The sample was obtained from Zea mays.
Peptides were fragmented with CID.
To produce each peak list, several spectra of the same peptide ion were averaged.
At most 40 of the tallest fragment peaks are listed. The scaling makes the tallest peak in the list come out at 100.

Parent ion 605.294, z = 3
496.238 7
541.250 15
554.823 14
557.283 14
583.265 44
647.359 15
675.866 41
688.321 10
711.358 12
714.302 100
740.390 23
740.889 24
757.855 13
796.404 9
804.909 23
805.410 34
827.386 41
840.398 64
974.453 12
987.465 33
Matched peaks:
y4 496.238
y5 +S 583.265
y6 +M 714.302
y7 +L 827.386
y8 +F 974.453
y13++ 757.855
b5 557.283
b7 +PG 711.358
b8 +E 840.398
b9 +F 987.465
Top hit: DAIKEPGEFLMSDFSK
Match probability: 0.99
Chemical formula: C81H124N18O27S
Calculated mass: 1812.8604 Da
Order not fixed by the main ion series: D1-I3, K4-E5, P6-G7, D13-K16